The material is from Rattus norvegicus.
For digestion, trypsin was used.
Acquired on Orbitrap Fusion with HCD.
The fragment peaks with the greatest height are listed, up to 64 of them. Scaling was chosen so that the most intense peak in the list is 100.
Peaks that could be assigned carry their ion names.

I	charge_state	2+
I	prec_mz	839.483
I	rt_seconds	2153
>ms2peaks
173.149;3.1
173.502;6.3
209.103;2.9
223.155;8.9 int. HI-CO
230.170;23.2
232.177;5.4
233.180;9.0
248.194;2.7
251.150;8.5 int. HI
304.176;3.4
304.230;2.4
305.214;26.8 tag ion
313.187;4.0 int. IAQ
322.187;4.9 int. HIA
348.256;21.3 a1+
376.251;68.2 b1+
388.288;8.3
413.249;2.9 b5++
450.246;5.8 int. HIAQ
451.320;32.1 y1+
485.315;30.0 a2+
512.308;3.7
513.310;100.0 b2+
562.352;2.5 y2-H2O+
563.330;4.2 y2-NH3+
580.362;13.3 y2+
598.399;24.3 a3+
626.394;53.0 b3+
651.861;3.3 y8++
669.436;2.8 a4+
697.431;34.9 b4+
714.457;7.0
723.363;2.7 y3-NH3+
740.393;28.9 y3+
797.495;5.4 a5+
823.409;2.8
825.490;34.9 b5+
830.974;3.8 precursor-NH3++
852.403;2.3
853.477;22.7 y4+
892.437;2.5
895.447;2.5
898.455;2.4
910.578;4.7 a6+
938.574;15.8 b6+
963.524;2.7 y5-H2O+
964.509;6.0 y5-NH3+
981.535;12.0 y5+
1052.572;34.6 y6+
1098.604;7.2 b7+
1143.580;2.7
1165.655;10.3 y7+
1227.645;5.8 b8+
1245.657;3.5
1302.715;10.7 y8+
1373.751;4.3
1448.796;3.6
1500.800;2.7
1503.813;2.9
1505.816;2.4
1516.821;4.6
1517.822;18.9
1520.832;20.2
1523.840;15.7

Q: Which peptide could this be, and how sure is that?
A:
  [TMTpro]-AHIAQLC[Carbamidomethyl]EK[TMTpro] 99%